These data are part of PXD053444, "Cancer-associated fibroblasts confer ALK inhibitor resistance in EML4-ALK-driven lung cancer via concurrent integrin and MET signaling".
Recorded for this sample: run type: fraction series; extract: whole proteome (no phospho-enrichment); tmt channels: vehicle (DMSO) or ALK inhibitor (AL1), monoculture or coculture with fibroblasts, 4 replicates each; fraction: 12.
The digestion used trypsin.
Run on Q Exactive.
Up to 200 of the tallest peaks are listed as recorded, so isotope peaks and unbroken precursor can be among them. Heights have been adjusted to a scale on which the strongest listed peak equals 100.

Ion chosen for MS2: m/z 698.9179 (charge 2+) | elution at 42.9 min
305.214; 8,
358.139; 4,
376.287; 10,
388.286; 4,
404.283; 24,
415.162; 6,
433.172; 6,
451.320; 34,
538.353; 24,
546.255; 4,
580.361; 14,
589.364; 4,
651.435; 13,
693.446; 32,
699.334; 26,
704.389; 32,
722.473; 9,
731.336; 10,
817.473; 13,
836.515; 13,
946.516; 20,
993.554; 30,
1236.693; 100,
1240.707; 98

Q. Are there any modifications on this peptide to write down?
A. Yes, it bears a TMTpro tag on the N-terminus and a TMTpro tag on K7.

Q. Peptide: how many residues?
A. Peptide length = 7 residues.

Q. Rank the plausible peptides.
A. [TMTpro]-VNADIEK[TMTpro] [99%]

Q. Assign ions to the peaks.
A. 305.214 = whole tag | 376.287 = a1 | 404.283 = b1 | 451.320 = y1 | 580.361 = y2 | 589.364 = b3 | 693.446 = y3 | 704.389 = b4 | 817.473 = b5 | 946.516 = b6 | 993.554 = y6

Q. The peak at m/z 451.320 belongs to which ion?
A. m/z 451.320 is identified as y1, representing the last residue (K), charge 1+.

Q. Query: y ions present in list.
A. y1, y2, y3 and y6.

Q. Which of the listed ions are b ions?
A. b1, b3, b4, b5 and b6.